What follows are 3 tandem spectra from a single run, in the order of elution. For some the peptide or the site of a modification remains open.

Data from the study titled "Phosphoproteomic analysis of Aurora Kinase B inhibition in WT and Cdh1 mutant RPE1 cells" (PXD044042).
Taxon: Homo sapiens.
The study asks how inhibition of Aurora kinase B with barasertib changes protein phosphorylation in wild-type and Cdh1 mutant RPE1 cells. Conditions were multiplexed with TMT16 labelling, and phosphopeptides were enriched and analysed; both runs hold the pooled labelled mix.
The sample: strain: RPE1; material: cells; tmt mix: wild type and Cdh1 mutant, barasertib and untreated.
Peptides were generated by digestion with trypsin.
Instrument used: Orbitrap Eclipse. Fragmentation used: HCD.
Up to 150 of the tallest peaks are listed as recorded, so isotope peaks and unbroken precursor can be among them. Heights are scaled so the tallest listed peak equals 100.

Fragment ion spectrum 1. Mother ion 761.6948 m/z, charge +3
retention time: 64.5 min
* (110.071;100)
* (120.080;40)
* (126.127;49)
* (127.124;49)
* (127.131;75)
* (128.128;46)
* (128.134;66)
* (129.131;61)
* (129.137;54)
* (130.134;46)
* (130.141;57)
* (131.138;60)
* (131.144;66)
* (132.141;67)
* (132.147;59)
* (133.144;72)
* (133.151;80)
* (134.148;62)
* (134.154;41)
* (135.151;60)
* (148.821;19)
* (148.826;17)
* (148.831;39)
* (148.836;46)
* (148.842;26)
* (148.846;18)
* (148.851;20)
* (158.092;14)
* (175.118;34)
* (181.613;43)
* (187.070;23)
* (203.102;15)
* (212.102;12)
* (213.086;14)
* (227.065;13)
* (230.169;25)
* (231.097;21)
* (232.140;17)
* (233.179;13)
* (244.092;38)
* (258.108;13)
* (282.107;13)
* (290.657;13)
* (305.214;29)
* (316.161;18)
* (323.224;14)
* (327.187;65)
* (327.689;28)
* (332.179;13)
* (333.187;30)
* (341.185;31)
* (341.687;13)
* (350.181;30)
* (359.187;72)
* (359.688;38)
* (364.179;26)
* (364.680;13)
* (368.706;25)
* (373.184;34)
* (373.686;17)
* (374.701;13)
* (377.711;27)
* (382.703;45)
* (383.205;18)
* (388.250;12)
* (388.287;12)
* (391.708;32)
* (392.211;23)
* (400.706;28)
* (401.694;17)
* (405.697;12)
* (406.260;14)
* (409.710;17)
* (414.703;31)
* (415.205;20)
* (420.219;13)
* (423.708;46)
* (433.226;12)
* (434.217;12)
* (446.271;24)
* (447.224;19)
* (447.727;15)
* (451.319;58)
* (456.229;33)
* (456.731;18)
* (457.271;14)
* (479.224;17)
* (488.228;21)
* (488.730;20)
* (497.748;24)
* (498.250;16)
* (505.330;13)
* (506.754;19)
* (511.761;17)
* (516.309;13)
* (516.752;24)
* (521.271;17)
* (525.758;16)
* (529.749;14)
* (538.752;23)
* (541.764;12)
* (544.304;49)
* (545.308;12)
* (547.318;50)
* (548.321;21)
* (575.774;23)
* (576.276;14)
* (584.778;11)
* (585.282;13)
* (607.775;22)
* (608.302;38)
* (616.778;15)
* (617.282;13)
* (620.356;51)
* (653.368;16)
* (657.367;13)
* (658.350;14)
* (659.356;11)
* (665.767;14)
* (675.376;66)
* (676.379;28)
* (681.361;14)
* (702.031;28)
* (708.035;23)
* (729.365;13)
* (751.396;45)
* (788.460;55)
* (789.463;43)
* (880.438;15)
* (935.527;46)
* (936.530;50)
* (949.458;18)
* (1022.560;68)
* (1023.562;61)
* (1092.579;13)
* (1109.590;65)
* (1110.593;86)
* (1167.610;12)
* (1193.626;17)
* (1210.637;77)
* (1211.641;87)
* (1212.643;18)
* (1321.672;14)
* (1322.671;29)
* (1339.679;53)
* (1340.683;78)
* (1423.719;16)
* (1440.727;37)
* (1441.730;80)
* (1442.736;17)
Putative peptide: [TMTpro]-M[Oxidation]S[Phospho]SHTETSSFLQTLTGR (moderate); alternatively [TMTpro]-M[Oxidation]SS[Phospho]HTETSSFLQTLTGR (very low)
Labelled peaks for the first candidate: imm H at 110.071, imm F at 120.080, tag reporter at 126.127, tag reporter at 127.124, tag reporter at 127.131, tag reporter at 128.128, tag reporter at 128.134, tag reporter at 129.131, tag reporter at 129.137, tag reporter at 130.134, tag reporter at 130.141, tag reporter at 131.138, tag reporter at 131.144, tag reporter at 132.141, tag reporter at 132.147, tag reporter at 133.144, tag reporter at 133.151, tag reporter at 134.148, tag reporter at 134.154, tag reporter at 135.151, y1-NH3 at 158.092, y1 at 175.118, y2 at 232.140, intact tag at 305.214, y3-NH3 at 316.161, y3 at 333.187, b4-H3PO4 2+ at 373.184, b4-H3PO4 2+ iso1 at 373.686, b5-H3PO4 2+ at 423.708, y4 at 446.271, b6-H3PO4 2+ at 488.228, b6-H3PO4 2+ iso1 at 488.730, b2-H3PO4 at 521.271, b7-H3PO4 2+ at 538.752, y5 at 547.318, y5 iso1 at 548.321, b3-H3PO4 at 608.302, y6-H2O at 657.367, y6-NH3 at 658.350, y6-NH3 iso1 at 659.356, b9-H2O 2+ at 665.767, y6 at 675.376, y6 iso1 at 676.379, y7 at 788.460, y7 iso1 at 789.463, y8 at 935.527, y8 iso1 at 936.530, y9 at 1022.560, y9 iso1 at 1023.562, y10 at 1109.590, y10 iso1 at 1110.593, y11 at 1210.637, y11 iso1 at 1211.641, y11 iso2 at 1212.643, y12-H2O at 1321.672, y12 at 1339.679, y12 iso1 at 1340.683, y13 at 1440.727

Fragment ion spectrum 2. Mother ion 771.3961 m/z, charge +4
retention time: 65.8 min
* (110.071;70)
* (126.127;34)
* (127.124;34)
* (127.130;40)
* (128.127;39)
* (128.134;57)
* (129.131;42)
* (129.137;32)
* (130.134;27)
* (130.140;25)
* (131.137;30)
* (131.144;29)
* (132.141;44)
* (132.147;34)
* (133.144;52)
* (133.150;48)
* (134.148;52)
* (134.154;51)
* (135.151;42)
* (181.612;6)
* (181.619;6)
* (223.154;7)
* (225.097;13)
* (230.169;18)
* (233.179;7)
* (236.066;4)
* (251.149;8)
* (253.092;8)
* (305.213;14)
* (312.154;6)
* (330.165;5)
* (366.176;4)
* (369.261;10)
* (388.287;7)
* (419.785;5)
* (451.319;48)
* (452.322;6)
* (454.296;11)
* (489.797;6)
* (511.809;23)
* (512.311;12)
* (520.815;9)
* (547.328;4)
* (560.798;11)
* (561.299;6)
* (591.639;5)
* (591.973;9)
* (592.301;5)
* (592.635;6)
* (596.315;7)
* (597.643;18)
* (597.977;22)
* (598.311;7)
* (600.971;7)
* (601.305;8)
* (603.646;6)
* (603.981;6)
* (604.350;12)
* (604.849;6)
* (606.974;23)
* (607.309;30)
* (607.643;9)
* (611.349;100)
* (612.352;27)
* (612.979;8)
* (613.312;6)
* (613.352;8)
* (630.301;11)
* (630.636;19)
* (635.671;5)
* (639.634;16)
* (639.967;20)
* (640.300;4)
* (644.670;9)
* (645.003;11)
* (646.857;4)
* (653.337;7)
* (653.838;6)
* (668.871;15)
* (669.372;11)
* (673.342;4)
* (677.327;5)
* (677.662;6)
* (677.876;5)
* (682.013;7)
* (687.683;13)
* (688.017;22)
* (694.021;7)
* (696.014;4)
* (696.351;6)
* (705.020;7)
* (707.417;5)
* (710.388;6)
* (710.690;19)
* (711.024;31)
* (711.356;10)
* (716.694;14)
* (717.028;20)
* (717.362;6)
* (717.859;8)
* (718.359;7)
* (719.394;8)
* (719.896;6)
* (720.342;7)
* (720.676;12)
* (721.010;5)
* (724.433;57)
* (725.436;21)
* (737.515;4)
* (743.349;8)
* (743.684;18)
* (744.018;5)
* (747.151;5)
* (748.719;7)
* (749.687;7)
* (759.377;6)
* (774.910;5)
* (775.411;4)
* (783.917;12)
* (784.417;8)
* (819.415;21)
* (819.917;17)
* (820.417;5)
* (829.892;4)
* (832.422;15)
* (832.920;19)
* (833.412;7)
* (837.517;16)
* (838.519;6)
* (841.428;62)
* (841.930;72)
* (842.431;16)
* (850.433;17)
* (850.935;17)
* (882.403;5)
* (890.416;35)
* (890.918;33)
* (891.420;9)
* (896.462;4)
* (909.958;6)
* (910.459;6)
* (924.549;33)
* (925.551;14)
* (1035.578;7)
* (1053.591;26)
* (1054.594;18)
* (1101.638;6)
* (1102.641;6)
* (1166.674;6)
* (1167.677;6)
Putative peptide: [TMTpro]-K[TMTpro]TS[Phospho]DANETEDHLESLIC[Carbamidomethyl]K[TMTpro] (high); alternatively [TMTpro]-K[TMTpro]T[Phospho]SDANETEDHLESLIC[Carbamidomethyl]K[TMTpro] (very low)
Molecular formula: C109[13C]21H216N27[15N]6O47PS | Precursor error: +1.3 ppm | Order not fixed by the main ion series: S3-D4, T8-D10
Labelled peaks for the first candidate: imm H at 110.071, tag reporter at 126.127, tag reporter at 127.124, tag reporter at 127.130, tag reporter at 128.127, tag reporter at 128.134, tag reporter at 129.131, tag reporter at 129.137, tag reporter at 130.134, tag reporter at 130.140, tag reporter at 131.137, tag reporter at 131.144, tag reporter at 132.141, tag reporter at 132.147, tag reporter at 133.144, tag reporter at 133.150, tag reporter at 134.148, tag reporter at 134.154, tag reporter at 135.151, HL-CO internal at 223.154, DH-CO internal at 225.097, HL internal at 251.149, DH internal at 253.092, intact tag at 305.213, LES-H2O internal at 312.154, LES internal at 330.165, DHL internal at 366.176, b1 2+ at 369.261, b2 2+ at 419.785, y1 at 451.319, y1 iso1 at 452.322, b3-H3PO4 2+ at 454.296, b4-H3PO4 2+ at 511.809, b4-H3PO4 2+ iso1 at 512.311, b5-H3PO4 2+ at 547.328, b4 2+ at 560.798, b4 2+ iso1 at 561.299, b5 2+ at 596.315, b6-H3PO4 2+ at 604.350, b6-H3PO4 2+ iso1 at 604.849, y2 at 611.349, y2 iso1 at 612.352, y2 iso2 at 613.352, b11 3+ at 639.634, b11 3+ iso1 at 639.967, b11 3+ iso2 at 640.300, b6 2+ at 653.337, b6 2+ iso1 at 653.838, b7-H3PO4 2+ at 668.871, b7-H3PO4 2+ iso1 at 669.372, b12 3+ at 677.327, b12 3+ iso1 at 677.662, b7 2+ at 717.859, b7 2+ iso1 at 718.359, b8-H3PO4 2+ at 719.394, b8-H3PO4 2+ iso1 at 719.896, b13 3+ at 720.342, b13 3+ iso1 at 720.676, b13 3+ iso2 at 721.010, y3 at 724.433, y3 iso1 at 725.436, b1 at 737.515, b8-H2O 2+ at 759.377, b9-H3PO4 2+ at 783.917, b9-H3PO4 2+ iso1 at 784.417, y4 at 837.517, y4 iso1 at 838.519, b10-H3PO4 2+ at 841.428, b10-H3PO4 2+ iso1 at 841.930, b10-H3PO4 2+ iso2 at 842.431, b10 2+ at 890.416, b10 2+ iso1 at 890.918, b10 2+ iso2 at 891.420, b11-H3PO4 2+ at 909.958, b11-H3PO4 2+ iso1 at 910.459, y5 at 924.549, y5 iso1 at 925.551, y6-H2O at 1035.578, y6 at 1053.591, y6 iso1 at 1054.594, y7 at 1166.674, y7 iso1 at 1167.677

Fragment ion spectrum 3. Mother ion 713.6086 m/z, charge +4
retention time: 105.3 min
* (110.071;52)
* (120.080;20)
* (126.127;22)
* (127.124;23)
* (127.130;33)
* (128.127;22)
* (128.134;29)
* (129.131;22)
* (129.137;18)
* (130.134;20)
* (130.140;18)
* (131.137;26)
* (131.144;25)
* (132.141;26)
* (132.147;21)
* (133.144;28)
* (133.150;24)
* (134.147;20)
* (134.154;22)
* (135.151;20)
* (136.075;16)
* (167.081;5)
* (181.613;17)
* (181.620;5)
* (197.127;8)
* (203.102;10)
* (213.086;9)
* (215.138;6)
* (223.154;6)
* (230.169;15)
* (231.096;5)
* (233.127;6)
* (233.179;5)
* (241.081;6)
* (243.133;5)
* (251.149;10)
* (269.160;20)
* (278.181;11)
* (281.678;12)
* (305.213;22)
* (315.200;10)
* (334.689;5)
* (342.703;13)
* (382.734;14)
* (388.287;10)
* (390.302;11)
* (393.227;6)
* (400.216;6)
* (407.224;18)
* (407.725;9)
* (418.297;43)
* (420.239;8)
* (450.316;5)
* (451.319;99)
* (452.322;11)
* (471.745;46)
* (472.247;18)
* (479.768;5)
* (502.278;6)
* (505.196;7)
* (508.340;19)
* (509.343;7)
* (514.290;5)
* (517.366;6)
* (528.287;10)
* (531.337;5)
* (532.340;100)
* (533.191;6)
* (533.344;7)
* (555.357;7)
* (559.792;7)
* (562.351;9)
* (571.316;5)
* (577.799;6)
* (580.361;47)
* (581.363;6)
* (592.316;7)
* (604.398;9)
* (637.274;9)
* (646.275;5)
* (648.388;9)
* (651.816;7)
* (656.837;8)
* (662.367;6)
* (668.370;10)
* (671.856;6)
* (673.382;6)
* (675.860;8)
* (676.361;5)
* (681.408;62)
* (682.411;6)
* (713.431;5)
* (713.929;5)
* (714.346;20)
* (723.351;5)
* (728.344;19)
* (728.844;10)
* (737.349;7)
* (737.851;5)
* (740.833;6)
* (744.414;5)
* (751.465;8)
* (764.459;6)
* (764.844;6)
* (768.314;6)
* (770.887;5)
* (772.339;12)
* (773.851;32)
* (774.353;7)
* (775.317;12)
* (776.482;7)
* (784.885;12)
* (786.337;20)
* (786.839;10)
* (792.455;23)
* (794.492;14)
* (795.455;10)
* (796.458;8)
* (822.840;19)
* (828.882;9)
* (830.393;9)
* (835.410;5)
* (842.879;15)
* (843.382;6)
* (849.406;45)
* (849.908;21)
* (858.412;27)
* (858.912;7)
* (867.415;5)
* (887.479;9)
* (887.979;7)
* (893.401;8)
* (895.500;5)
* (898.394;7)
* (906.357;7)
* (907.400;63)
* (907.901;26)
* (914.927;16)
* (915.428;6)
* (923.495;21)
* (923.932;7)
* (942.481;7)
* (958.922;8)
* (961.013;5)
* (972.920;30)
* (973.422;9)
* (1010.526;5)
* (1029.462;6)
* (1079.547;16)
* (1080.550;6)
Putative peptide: [TMTpro]-INPYMSS[Phospho]PC[Carbamidomethyl]HIEMILTEK[TMTpro] (high)
Molecular formula: C110[13C]14H202N25[15N]4O38PS3 | Precursor error: +1.3 ppm | Order not fixed by the main ion series: P3-Y4, S7-H10
Labelled peaks: imm H at 110.071, tag reporter at 126.127, tag reporter at 127.124, tag reporter at 127.130, tag reporter at 128.127, tag reporter at 128.134, tag reporter at 129.131, tag reporter at 129.137, tag reporter at 130.134, tag reporter at 130.140, tag reporter at 131.137, tag reporter at 131.144, tag reporter at 132.141, tag reporter at 132.147, tag reporter at 133.144, tag reporter at 133.150, tag reporter at 134.147, tag reporter at 134.154, tag reporter at 135.151, imm Y at 136.075, LT-H2O internal at 197.127, TE-CO internal at 203.102, TE-H2O internal at 213.086, LT internal at 215.138, HI-CO internal at 223.154, TE internal at 231.096, IE internal at 243.133, HI internal at 251.149, y2-H2O 2+ at 281.678, intact tag at 305.213, a1 at 390.302, b1 at 418.297, y1 at 451.319, y1 iso1 at 452.322, b2 at 532.340, b2 iso1 at 533.344, y2-H2O at 562.351, y2 at 580.361, y2 iso1 at 581.363, PC[Carbamidomethyl]HIE internal at 637.274, y3 at 681.408, y3 iso1 at 682.411, b10-H3PO4 2+ at 737.349, b10-H3PO4 2+ iso1 at 737.851, a4 at 764.459, PC[Carbamidomethyl]HIEM internal at 768.314, y4-H2O at 776.482, b10 2+ at 786.337, b10 2+ iso1 at 786.839, b4 at 792.455, y4 at 794.492, b11 2+ at 842.879, b11 2+ iso1 at 843.382, b12-H3PO4 2+ at 858.412, b12-H3PO4 2+ iso1 at 858.912, a5 at 895.500, b12-H2O 2+ at 898.394, b12 2+ at 907.400, b12 2+ iso1 at 907.901, b5 at 923.495, b13-H3PO4 2+ at 923.932, b13 2+ at 972.920, b13 2+ iso1 at 973.422, b6 at 1010.526, b14 2+ at 1029.462, b7-H3PO4 at 1079.547, b7-H3PO4 iso1 at 1080.550